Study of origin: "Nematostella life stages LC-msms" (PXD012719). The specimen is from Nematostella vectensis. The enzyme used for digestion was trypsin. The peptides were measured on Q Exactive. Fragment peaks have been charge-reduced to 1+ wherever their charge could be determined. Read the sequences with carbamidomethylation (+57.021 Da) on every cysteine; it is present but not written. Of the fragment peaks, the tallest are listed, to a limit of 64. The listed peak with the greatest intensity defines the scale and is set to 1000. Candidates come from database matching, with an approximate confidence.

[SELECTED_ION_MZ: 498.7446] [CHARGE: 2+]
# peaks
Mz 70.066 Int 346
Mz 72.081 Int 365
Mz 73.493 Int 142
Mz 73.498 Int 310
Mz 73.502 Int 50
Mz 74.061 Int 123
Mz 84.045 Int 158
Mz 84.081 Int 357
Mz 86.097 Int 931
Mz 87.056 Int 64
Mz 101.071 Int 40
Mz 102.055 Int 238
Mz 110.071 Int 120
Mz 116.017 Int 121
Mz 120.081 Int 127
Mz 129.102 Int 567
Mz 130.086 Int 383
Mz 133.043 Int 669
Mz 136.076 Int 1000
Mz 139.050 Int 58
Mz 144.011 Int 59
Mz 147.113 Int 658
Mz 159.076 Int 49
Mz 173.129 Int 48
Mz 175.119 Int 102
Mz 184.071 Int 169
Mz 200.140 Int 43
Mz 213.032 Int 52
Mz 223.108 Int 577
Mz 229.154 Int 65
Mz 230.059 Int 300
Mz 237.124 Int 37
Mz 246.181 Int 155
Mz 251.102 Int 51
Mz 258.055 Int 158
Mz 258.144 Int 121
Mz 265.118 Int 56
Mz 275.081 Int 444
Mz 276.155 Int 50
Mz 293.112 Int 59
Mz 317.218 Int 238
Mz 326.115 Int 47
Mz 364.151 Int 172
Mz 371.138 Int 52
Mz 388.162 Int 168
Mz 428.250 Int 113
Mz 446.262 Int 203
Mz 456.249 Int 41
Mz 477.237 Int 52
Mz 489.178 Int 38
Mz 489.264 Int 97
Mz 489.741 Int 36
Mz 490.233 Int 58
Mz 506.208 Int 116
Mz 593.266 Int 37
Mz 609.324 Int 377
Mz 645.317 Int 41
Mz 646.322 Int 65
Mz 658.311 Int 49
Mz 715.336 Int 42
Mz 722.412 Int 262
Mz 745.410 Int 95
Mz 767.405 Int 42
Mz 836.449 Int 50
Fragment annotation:
y1	147.113
y2	246.181
y3	317.218
y4	446.262
y5	609.324
y6	722.412
y7	836.449
b2	275.081
b3	388.162
y1-H2O	129.102
y1-NH3	130.086
y2-NH3	229.154
y4-H2O	428.250
b2-NH3	258.055
b3-NH3	371.138
a1	133.043
p-H2O^2	489.741
p-NH3^2	490.233
int YE-CO	265.118
int YE	293.112
int YEA	364.151
int LYEA	477.237
V immonium	72.081
E-H2O immonium	84.045
K-NH3 immonium	84.081
L/I immonium	86.097
N immonium	87.056
E immonium	102.055
Y immonium	136.076
Best candidate: CNLYEAVK [0.99]
Mods: only the fixed ones
Molecular formula: C43H69N11O14S
Monoisotopic mass: 995.4746 Da
Mass error: +0.0 ppm
Intensity explained: 68%
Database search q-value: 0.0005
Protein: Uncharacterized protein (NEMVEDRAFT_v1g245153, A7SGM0)
Residues: 178-185
Species: Nematostella vectensis
Order not shown by the fragments: none